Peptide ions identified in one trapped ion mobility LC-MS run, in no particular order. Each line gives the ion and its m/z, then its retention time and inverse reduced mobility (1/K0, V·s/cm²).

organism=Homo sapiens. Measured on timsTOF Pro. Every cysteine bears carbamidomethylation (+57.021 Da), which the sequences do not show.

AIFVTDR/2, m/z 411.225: 34.8 min, 1/K0 0.775
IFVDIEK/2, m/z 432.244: 47.3 min, 1/K0 0.807
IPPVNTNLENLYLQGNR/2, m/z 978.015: 70.9 min, 1/K0 1.152
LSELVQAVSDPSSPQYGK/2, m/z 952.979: 55.7 min, 1/K0 1.131
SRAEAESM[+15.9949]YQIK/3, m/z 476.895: 21.5 min, 1/K0 0.788
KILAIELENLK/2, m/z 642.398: 58.8 min, 1/K0 0.979
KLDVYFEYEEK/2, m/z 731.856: 50.5 min, 1/K0 1.037
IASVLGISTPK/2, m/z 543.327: 53.7 min, 1/K0 0.893
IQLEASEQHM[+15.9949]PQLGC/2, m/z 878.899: 57.6 min, 1/K0 1.077
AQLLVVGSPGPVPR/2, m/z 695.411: 59.0 min, 1/K0 0.987
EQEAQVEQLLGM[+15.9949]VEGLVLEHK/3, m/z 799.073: 103.4 min, 1/K0 1.023
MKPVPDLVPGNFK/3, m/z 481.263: 56.2 min, 1/K0 0.878
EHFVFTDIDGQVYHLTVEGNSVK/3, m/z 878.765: 74.5 min, 1/K0 0.993
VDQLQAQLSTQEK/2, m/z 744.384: 38.2 min, 1/K0 1.015
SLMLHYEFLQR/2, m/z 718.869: 62.0 min, 1/K0 1.025
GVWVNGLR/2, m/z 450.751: 45.1 min, 1/K0 0.805
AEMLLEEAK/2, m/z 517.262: 41.6 min, 1/K0 0.865
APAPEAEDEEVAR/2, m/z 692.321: 28.8 min, 1/K0 0.990
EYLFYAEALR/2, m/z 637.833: 69.8 min, 1/K0 0.948
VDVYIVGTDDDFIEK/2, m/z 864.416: 73.6 min, 1/K0 1.093
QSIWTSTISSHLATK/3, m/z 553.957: 54.8 min, 1/K0 0.846
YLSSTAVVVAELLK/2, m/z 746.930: 88.5 min, 1/K0 1.042
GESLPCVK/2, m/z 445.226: 30.5 min, 1/K0 0.792
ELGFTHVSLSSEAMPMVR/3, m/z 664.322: 71.3 min, 1/K0 0.860
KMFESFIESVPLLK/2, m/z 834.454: 85.2 min, 1/K0 1.085
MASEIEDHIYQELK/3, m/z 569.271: 58.8 min, 1/K0 0.875
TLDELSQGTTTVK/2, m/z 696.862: 40.3 min, 1/K0 0.969
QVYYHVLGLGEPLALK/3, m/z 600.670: 72.7 min, 1/K0 0.907
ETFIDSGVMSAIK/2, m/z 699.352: 69.4 min, 1/K0 0.958
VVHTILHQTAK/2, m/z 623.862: 16.1 min, 1/K0 0.951
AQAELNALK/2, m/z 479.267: 30.7 min, 1/K0 0.829
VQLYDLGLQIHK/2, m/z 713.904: 61.6 min, 1/K0 1.034
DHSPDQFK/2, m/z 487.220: 14.6 min, 1/K0 0.835
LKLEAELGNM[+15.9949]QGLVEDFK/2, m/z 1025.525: 67.6 min, 1/K0 1.186
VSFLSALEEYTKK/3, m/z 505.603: 75.1 min, 1/K0 0.793
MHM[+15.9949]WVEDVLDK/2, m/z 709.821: 61.2 min, 1/K0 0.988
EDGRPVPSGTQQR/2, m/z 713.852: 15.3 min, 1/K0 0.949
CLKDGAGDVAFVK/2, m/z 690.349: 38.9 min, 1/K0 0.980
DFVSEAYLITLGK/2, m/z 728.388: 91.4 min, 1/K0 1.043
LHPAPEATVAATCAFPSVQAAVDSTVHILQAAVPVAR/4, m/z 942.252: 105.7 min, 1/K0 1.137
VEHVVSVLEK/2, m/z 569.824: 32.9 min, 1/K0 0.901
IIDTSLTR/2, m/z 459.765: 35.3 min, 1/K0 0.812
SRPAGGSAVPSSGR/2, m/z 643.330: 12.5 min, 1/K0 0.926
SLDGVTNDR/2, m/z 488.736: 23.1 min, 1/K0 0.838
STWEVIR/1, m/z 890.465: 43.0 min, 1/K0 1.222
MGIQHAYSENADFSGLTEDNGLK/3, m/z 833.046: 58.9 min, 1/K0 0.967
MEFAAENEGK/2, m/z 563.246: 34.0 min, 1/K0 0.920
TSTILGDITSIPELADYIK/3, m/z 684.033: 104.8 min, 1/K0 0.920
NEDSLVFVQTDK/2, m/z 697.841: 51.1 min, 1/K0 0.983
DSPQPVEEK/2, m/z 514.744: 17.7 min, 1/K0 0.810
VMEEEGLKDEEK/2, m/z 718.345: 25.6 min, 1/K0 1.005
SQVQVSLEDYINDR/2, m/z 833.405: 64.6 min, 1/K0 1.071
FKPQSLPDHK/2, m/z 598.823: 20.7 min, 1/K0 0.913
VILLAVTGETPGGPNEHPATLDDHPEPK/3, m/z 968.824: 58.6 min, 1/K0 1.065
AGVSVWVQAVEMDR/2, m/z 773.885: 74.2 min, 1/K0 1.012
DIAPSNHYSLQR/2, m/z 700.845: 33.7 min, 1/K0 0.966